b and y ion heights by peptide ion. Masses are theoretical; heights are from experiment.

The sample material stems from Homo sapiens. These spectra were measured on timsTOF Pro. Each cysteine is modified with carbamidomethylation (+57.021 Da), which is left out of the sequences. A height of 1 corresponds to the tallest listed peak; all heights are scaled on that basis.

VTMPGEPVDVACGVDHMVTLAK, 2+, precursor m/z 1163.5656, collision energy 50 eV
	331.234=0.76 (y3)
	432.282=0.19 (y4)
	531.350=0.84 (y5)
	615.281=1.00 (b6)
	811.402=0.15 (b8)
	1025.497=0.75 (b10)
	1070.566=0.33 (y10)
	1515.729=0.34 (y14)

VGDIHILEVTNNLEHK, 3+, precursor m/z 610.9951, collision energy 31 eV
	284.172=0.57 (y2)
	374.721=0.56 (b7++)
	413.214=0.65 (y3)
	522.267=0.56 (b5)
	526.298=0.26 (y4)
	598.817=0.46 (y10++)
	635.351=0.45 (b6)
	640.341=0.49 (y5)
	748.435=0.24 (b7)
	754.384=0.45 (y6)
	780.431=0.73 (y13++)
	855.432=1.00 (y7)
	866.455=0.51 (y15++)
	877.478=0.24 (b8)
	954.500=0.54 (y8)
	976.546=0.11 (b9)

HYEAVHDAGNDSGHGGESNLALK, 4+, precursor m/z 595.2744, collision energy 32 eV
	260.197=1.00 (y2)
	301.130=0.43 (b2)
	331.234=0.47 (y3)
	369.172=0.62 (b6++)
	426.685=0.63 (b7++)
	430.172=0.26 (b3)
	444.318=0.24 (y4)
	490.715=0.79 (b9++)
	501.209=0.88 (b4)
	513.272=0.53 (y10++)
	585.299=0.38 (y12++)
	600.278=0.88 (b5)
	605.250=0.45 (b11++)
	642.813=0.54 (y13++)
	645.393=0.21 (y6)
	648.766=0.45 (b12++)
	677.276=0.50 (b13++)
	728.345=0.61 (y15++)
	737.337=0.29 (b6)
	745.806=0.53 (b14++)
	763.863=0.44 (y16++)
	821.377=0.34 (y17++)
	831.457=0.09 (y8)
	867.349=0.41 (b17++)
	888.479=0.29 (y9)
	889.906=0.35 (y18++)
	967.886=0.35 (b19++)
	1082.559=0.37 (y11)

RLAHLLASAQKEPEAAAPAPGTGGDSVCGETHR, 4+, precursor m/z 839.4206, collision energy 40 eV
	296.190=0.53 (b5++)
	312.178=0.40 (y2)
	341.230=0.36 (b3)
	352.732=0.44 (b6++)
	388.250=0.92 (b7++)
	413.226=0.18 (y3)
	429.698=0.37 (y7++)
	467.285=0.23 (b9++)
	478.288=0.08 (b4)
	530.727=0.32 (y9++)
	531.314=0.79 (b10++)
	542.268=0.17 (y4)
	559.238=0.35 (y10++)
	587.749=0.36 (y11++)
	591.373=0.62 (b5)
	595.362=1.00 (b11++)
	599.290=0.20 (y5)
	638.273=0.16 (y12++)
	659.883=0.78 (b12++)
	666.784=0.36 (y13++)
	704.457=0.08 (b6)
	708.410=0.09 (b13++)
	715.310=0.53 (y14++)
	750.828=0.19 (y15++)
	759.320=0.46 (y6)
	775.494=0.22 (b7)
	799.355=0.41 (y16++)
	843.968=0.44 (b16++)
	858.389=0.37 (y7)
	862.526=0.30 (b8)
	870.392=0.52 (y18++)
	879.487=0.54 (b17++)
	928.013=0.33 (b18++)
	933.563=0.18 (b9)
	945.421=0.41 (y8)
	963.531=0.35 (b19++)
	1018.958=0.77 (y21++)
	1060.448=0.18 (y9)
	1061.621=0.41 (b10)
	1083.479=0.35 (y22++)
	1117.469=0.35 (y10)
	1174.491=0.19 (y11)
	1205.627=0.62 (b25++)
	1318.759=0.21 (b12)
	1332.560=0.50 (y13)
	1429.612=0.10 (y14)